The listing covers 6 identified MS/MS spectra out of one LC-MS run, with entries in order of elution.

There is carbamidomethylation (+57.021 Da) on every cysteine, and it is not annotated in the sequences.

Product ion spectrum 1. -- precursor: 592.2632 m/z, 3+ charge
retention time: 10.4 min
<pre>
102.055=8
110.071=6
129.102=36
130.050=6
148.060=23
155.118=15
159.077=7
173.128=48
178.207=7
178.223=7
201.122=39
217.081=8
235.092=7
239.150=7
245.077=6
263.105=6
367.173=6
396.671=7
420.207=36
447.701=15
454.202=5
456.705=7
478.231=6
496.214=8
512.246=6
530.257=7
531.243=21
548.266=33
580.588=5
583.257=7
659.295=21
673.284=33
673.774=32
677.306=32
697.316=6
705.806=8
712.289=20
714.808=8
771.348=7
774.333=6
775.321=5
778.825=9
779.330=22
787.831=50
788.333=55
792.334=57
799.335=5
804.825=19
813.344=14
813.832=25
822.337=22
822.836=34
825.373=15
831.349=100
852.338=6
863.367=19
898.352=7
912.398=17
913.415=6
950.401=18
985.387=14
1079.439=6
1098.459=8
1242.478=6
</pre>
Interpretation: LSTQHEESADEQKGSE (very strong)
Mods: none
Elemental formula: C70H111N21O33
Mass error: +1.4 ppm
Bonds covered: 12 of 15
Stretches of unproven order: T3-Q4, H5-E6, K13-G14
Peak identities:
<pre>
102.055=8 <E immonium>
110.071=6 <H immonium>
129.102=36 <unknown>
130.050=6 <y1-H2O>
148.060=23 <y1>
155.118=15 <unknown>
159.077=7 <SA internal>
173.128=48 <a2>
178.207=7 <unknown>
178.223=7 <unknown>
201.122=39 <b2>
217.081=8 <y2-H2O>
235.092=7 <y2>
239.150=7 <unknown>
245.077=6 <DE internal>
263.105=6 <unknown>
367.173=6 <TQH internal>
396.671=7 <y7²⁺>
420.207=36 <y4>
447.701=15 <b8-H2O²⁺>
454.202=5 <STQH internal>
456.705=7 <b8²⁺>
478.231=6 <unknown>
496.214=8 <TQHE internal>
512.246=6 <unknown>
530.257=7 <y5-H2O>
531.243=21 <y5-NH3>
548.266=33 <y5>
580.588=5 <unknown>
583.257=7 <unknown>
659.295=21 <y6-H2O>
673.284=33 <y12²⁺>
673.774=32 <y12²⁺ M+1>
677.306=32 <y6>
697.316=6 <unknown>
705.806=8 <unknown>
712.289=20 <unknown>
714.808=8 <unknown>
771.348=7 <unknown>
774.333=6 <y7-H2O>
775.321=5 <unknown>
778.825=9 <y14-H2O²⁺>
779.330=22 <unknown>
787.831=50 <y14²⁺>
788.333=55 <y14²⁺ M+1>
792.334=57 <y7>
799.335=5 <unknown>
804.825=19 <unknown>
813.344=14 <unknown>
813.832=25 <unknown>
822.337=22 <y15-H2O²⁺>
822.836=34 <y15-NH3²⁺>
825.373=15 <b7>
831.349=100 <y15²⁺>
852.338=6 <unknown>
863.367=19 <y8>
898.352=7 <unknown>
912.398=17 <b8>
913.415=6 <b8 M+1>
950.401=18 <y9>
985.387=14 <unknown>
1079.439=6 <y10>
1098.459=8 <b10>
1242.478=6 <unknown>
</pre>

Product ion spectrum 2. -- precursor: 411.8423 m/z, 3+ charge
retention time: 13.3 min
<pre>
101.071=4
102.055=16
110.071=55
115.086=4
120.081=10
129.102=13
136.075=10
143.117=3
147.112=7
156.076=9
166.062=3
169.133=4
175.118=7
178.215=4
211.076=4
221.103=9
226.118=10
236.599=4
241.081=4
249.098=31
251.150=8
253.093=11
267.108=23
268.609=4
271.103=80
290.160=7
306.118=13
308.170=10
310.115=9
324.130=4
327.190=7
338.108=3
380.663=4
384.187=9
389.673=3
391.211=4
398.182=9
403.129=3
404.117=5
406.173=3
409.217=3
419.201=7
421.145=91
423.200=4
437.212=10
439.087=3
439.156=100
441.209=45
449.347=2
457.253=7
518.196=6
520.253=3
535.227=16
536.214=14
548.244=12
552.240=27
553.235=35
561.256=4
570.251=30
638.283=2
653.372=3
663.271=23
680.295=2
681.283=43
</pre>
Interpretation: EHGDPQEGLHD (very strong)
Mods: none
Elemental formula: C50H72N16O21
Mass error: -0.6 ppm
Bonds covered: 8 of 10
Stretches of unproven order: E1-H2, H10-D11
Peak identities:
<pre>
101.071=4 <Q immonium>
102.055=16 <a1>
110.071=55 <H immonium>
115.086=4 <unknown>
120.081=10 <unknown>
129.102=13 <unknown>
136.075=10 <unknown>
143.117=3 <unknown>
147.112=7 <unknown>
156.076=9 <unknown>
166.062=3 <unknown>
169.133=4 <unknown>
175.118=7 <unknown>
178.215=4 <unknown>
211.076=4 <b4-H2O²⁺>
221.103=9 <unknown>
226.118=10 <PQ internal>
236.599=4 <unknown>
241.081=4 <unknown>
249.098=31 <b2-H2O>
251.150=8 <LH internal>
253.093=11 <y2-H2O>
267.108=23 <b2>
268.609=4 <b5²⁺>
271.103=80 <y2>
290.160=7 <unknown>
306.118=13 <b3-H2O>
308.170=10 <GLH internal>
310.115=9 <HGD internal>
324.130=4 <b3>
327.190=7 <unknown>
338.108=3 <unknown>
380.663=4 <unknown>
384.187=9 <y3>
389.673=3 <y7-NH3²⁺>
391.211=4 <unknown>
398.182=9 <y7²⁺>
403.129=3 <unknown>
404.117=5 <unknown>
406.173=3 <unknown>
409.217=3 <unknown>
419.201=7 <unknown>
421.145=91 <b4-H2O>
423.200=4 <y4-H2O>
437.212=10 <EGLH internal>
439.087=3 <unknown>
439.156=100 <b4>
441.209=45 <y4>
449.347=2 <unknown>
457.253=7 <unknown>
518.196=6 <b5-H2O>
520.253=3 <unknown>
535.227=16 <unknown>
536.214=14 <b5>
548.244=12 <unknown>
552.240=27 <y5-H2O>
553.235=35 <unknown>
561.256=4 <unknown>
570.251=30 <y5>
638.283=2 <unknown>
653.372=3 <unknown>
663.271=23 <unknown>
680.295=2 <y6-H2O>
681.283=43 <y6-NH3>
</pre>

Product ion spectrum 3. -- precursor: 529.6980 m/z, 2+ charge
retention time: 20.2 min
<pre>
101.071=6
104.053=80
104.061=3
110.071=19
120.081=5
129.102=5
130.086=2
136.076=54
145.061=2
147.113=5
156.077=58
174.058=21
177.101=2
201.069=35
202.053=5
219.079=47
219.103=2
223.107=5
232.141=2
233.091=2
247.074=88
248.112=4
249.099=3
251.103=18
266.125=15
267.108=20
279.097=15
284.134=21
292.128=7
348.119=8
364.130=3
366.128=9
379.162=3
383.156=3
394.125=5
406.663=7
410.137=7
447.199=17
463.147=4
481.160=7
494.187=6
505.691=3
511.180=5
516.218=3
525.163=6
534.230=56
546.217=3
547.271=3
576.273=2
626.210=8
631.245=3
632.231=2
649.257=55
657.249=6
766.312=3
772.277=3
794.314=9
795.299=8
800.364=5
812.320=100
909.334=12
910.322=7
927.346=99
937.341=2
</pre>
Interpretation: MDYDSYQH (very strong)
Mods: none
Elemental formula: C45H59N11O17S
Mass error: +0.3 ppm
Bonds covered: 7 of 7
Stretches of unproven order: none
Peak identities:
<pre>
101.071=6 <Q immonium>
104.053=80 <M immonium>
104.061=3 <unknown>
110.071=19 <H immonium>
120.081=5 <unknown>
129.102=5 <unknown>
130.086=2 <unknown>
136.076=54 <Y immonium>
145.061=2 <unknown>
147.113=5 <unknown>
156.077=58 <y1>
174.058=21 <unknown>
177.101=2 <unknown>
201.069=35 <unknown>
202.053=5 <unknown>
219.079=47 <a2>
219.103=2 <unknown>
223.107=5 <SY-CO internal>
232.141=2 <unknown>
233.091=2 <SY-H2O internal>
247.074=88 <b2>
248.112=4 <unknown>
249.099=3 <unknown>
251.103=18 <SY internal>
266.125=15 <y2-H2O>
267.108=20 <y2-NH3>
279.097=15 <DY internal>
284.134=21 <y2>
292.128=7 <YQ internal>
348.119=8 <YDS-H2O internal>
364.130=3 <unknown>
366.128=9 <YDS internal>
379.162=3 <SYQ internal>
383.156=3 <unknown>
394.125=5 <DYD internal>
406.663=7 <y6²⁺>
410.137=7 <b3>
447.199=17 <y3>
463.147=4 <unknown>
481.160=7 <DYDS internal>
494.187=6 <DSYQ internal>
505.691=3 <unknown>
511.180=5 <unknown>
516.218=3 <y4-H2O>
525.163=6 <b4>
534.230=56 <y4>
546.217=3 <unknown>
547.271=3 <unknown>
576.273=2 <unknown>
626.210=8 <unknown>
631.245=3 <y5-H2O>
632.231=2 <y5-NH3>
649.257=55 <y5>
657.249=6 <unknown>
766.312=3 <unknown>
772.277=3 <unknown>
794.314=9 <y6-H2O>
795.299=8 <y6-NH3>
800.364=5 <unknown>
812.320=100 <y6>
909.334=12 <y7-H2O>
910.322=7 <y7-NH3>
927.346=99 <y7>
937.341=2 <unknown>
</pre>

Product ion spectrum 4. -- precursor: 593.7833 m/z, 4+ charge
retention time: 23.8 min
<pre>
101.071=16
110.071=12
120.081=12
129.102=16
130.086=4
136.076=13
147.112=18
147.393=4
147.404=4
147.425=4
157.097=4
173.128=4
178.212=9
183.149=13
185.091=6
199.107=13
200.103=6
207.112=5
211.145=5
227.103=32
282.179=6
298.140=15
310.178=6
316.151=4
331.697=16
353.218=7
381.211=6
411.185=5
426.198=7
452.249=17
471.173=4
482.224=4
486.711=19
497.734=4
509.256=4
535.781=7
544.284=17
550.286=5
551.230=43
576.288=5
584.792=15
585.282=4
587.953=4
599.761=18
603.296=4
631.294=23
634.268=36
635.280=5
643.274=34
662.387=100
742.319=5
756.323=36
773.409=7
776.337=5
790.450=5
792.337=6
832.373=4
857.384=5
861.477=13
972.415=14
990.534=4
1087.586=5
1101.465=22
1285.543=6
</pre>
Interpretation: SRHYSPEDEPSPEAQPIAAYK (very strong)
Mods: none
Elemental formula: C104H154N28O36
Mass error: -1.7 ppm
Bonds covered: 13 of 20
Stretches of unproven order: S1-S5, P6-E7, P16-I17
Peak identities:
<pre>
101.071=16 <Q immonium>
110.071=12 <H immonium>
120.081=12 <unknown>
129.102=16 <y1-H2O>
130.086=4 <y1-NH3>
136.076=13 <Y immonium>
147.112=18 <y1>
147.393=4 <unknown>
147.404=4 <unknown>
147.425=4 <unknown>
157.097=4 <SP-CO internal>
173.128=4 <unknown>
178.212=9 <unknown>
183.149=13 <PI-CO internal>
185.091=6 <SP internal>
199.107=13 <PE-CO internal>
200.103=6 <AQ internal>
207.112=5 <unknown>
211.145=5 <PI internal>
227.103=32 <PE internal>
282.179=6 <PIA internal>
298.140=15 <PEA internal>
310.178=6 <y2>
316.151=4 <b5²⁺>
331.697=16 <y6²⁺>
353.218=7 <PIAA internal>
381.211=6 <unknown>
411.185=5 <EPSP internal>
426.198=7 <PEAQ internal>
452.249=17 <y4>
471.173=4 <PEDE internal>
482.224=4 <PSPEA internal>
486.711=19 <b8²⁺>
497.734=4 <unknown>
509.256=4 <unknown>
535.781=7 <y10-NH3²⁺>
544.284=17 <unknown>
550.286=5 <unknown>
551.230=43 <b9²⁺>
576.288=5 <unknown>
584.792=15 <unknown>
585.282=4 <unknown>
587.953=4 <unknown>
599.761=18 <b10²⁺>
603.296=4 <a5>
631.294=23 <b5>
634.268=36 <b11-H2O²⁺>
635.280=5 <unknown>
643.274=34 <b11²⁺>
662.387=100 <y6>
742.319=5 <unknown>
756.323=36 <b13²⁺>
773.409=7 <y7-NH3>
776.337=5 <unknown>
790.450=5 <y7>
792.337=6 <unknown>
832.373=4 <unknown>
857.384=5 <b7>
861.477=13 <y8>
972.415=14 <b8>
990.534=4 <y9>
1087.586=5 <y10>
1101.465=22 <b9>
1285.543=6 <b11>
</pre>

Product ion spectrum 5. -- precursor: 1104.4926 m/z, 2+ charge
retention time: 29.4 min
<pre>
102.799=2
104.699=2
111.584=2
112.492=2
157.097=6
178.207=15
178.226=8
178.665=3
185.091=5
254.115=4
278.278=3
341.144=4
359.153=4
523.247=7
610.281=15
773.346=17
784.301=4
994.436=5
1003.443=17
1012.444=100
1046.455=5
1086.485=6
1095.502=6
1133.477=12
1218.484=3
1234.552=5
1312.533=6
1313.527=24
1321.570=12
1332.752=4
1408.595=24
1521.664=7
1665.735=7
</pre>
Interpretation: PSPSSSGSLSSTSSWYSSSSSR (very strong)
Mods: none
Elemental formula: C90H138N26O39
Mass error: +4.2 ppm
Bonds covered: 11 of 21
Stretches of unproven order: P1-S2, P3-S6, G7-S8, S14-W15, S18-R22
Peak identities:
<pre>
102.799=2 <unknown>
104.699=2 <unknown>
111.584=2 <unknown>
112.492=2 <unknown>
157.097=6 <a2>
178.207=15 <unknown>
178.226=8 <unknown>
178.665=3 <unknown>
185.091=5 <b2>
254.115=4 <unknown>
278.278=3 <unknown>
341.144=4 <unknown>
359.153=4 <SPSS internal>
523.247=7 <y5>
610.281=15 <y6>
773.346=17 <y7>
784.301=4 <unknown>
994.436=5 <unknown>
1003.443=17 <y20-H2O²⁺>
1012.444=100 <y20²⁺>
1046.455=5 <y9>
1086.485=6 <unknown>
1095.502=6 <precursor-H2O²⁺>
1133.477=12 <y10>
1218.484=3 <unknown>
1234.552=5 <y11>
1312.533=6 <unknown>
1313.527=24 <unknown>
1321.570=12 <y12>
1332.752=4 <unknown>
1408.595=24 <y13>
1521.664=7 <y14>
1665.735=7 <y16>
</pre>

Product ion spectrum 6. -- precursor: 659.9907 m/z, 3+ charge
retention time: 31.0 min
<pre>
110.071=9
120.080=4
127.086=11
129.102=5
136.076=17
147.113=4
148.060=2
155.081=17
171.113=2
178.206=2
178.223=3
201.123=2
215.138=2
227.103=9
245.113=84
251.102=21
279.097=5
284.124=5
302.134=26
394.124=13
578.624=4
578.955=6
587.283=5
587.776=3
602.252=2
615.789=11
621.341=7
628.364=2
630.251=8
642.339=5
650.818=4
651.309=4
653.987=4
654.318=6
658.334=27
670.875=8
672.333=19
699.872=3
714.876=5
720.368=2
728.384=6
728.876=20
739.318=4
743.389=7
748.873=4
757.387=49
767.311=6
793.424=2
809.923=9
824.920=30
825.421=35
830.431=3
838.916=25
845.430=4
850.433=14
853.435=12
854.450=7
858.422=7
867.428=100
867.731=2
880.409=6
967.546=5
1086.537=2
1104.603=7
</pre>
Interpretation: DYDVHHLHRGLLGYGPE (very strong)
Mods: none
Elemental formula: C89H128N26O26
Mass error: +0.5 ppm
Bonds covered: 13 of 16
Stretches of unproven order: D1-Y2, L7-R9
Peak identities:
<pre>
110.071=9 <H immonium>
120.080=4 <unknown>
127.086=11 <GP-CO internal>
129.102=5 <unknown>
136.076=17 <Y immonium>
147.113=4 <unknown>
148.060=2 <y1>
155.081=17 <GP internal>
171.113=2 <GL internal>
178.206=2 <unknown>
178.223=3 <unknown>
201.123=2 <unknown>
215.138=2 <unknown>
227.103=9 <y2-H2O>
245.113=84 <y2>
251.102=21 <a2>
279.097=5 <b2>
284.124=5 <y3-H2O>
302.134=26 <y3>
394.124=13 <b3>
578.624=4 <unknown>
578.955=6 <unknown>
587.283=5 <b9²⁺>
587.776=3 <b9²⁺ M+1>
602.252=2 <a5>
615.789=11 <b10²⁺>
621.341=7 <unknown>
628.364=2 <unknown>
630.251=8 <b5>
642.339=5 <unknown>
650.818=4 <unknown>
651.309=4 <unknown>
653.987=4 <precursor-H2O³⁺>
654.318=6 <precursor-NH3³⁺>
658.334=27 <unknown>
670.875=8 <unknown>
672.333=19 <b11²⁺>
699.872=3 <unknown>
714.876=5 <unknown>
720.368=2 <b12-NH3²⁺>
728.384=6 <unknown>
728.876=20 <b12²⁺>
739.318=4 <a6>
743.389=7 <y13²⁺>
748.873=4 <b13-NH3²⁺>
757.387=49 <b13²⁺>
767.311=6 <b6>
793.424=2 <unknown>
809.923=9 <unknown>
824.920=30 <unknown>
825.421=35 <unknown>
830.431=3 <unknown>
838.916=25 <b14²⁺>
845.430=4 <unknown>
850.433=14 <y15²⁺>
853.435=12 <unknown>
854.450=7 <unknown>
858.422=7 <b15-H2O²⁺>
867.428=100 <b15²⁺>
867.731=2 <unknown>
880.409=6 <unknown>
967.546=5 <unknown>
1086.537=2 <unknown>
1104.603=7 <unknown>
</pre>

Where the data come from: Conditions of this sample: run type: standard; material: synthetic tryptic peptide pool. The mass spectrometer used was Orbitrap Fusion ETD, with HCD as the fragmentation method. Origin: chemical peptide synthesis.